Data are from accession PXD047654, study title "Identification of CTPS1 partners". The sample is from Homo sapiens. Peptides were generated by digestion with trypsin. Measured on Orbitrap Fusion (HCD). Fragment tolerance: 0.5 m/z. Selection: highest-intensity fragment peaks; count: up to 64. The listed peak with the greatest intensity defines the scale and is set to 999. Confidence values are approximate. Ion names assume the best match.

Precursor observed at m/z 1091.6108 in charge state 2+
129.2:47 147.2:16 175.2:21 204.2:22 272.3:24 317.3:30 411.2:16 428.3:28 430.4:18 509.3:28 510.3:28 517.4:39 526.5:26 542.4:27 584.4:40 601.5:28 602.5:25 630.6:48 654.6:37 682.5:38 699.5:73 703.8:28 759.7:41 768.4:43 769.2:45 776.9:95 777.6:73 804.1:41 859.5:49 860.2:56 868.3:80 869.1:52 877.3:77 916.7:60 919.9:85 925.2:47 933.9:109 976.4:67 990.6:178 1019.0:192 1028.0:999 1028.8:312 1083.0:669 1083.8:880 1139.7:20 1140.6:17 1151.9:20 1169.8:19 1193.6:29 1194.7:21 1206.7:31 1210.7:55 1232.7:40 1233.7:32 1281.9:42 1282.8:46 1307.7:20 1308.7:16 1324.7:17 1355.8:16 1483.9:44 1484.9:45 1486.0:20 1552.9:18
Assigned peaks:
  129.2 y1-H2O
  147.2 y1
  204.2 y2
  272.3 b3
  317.3 y3
  411.2 b4-NH3
  428.3 b4
  430.4 y4
  517.4 y5
  584.4 b5
  630.6 y6
  682.5 b6-NH3
  699.5 b6
  759.7 y7
  776.9 b13^2
  868.3 b15-H2O^2
  933.9 b16^2
  1019.0 b18^2
  1083.0 precursor-H2O^2
  1193.6 b10-NH3
  1194.7 b10-NH3+i
  1210.7 b10
  1307.7 b11-NH3
  1308.7 b11-NH3+i
  1324.7 b11
  1483.9 y13
  1484.9 y13+i
  1552.9 b13
Top hit: GTLRRDFNHINVELSLLGK
Probability correct: 99%
Modifications: none
Theoretical neutral mass: 2181.2018 Da
Share of listed intensity explained: 34%
Bond coverage: 13 of 18
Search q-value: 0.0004
Protein match: Large ribosomal subunit protein uL6 (RPL9, P32969)
Residues: 32-50
Order not fixed by the main ion series: G1-L3, F7-I10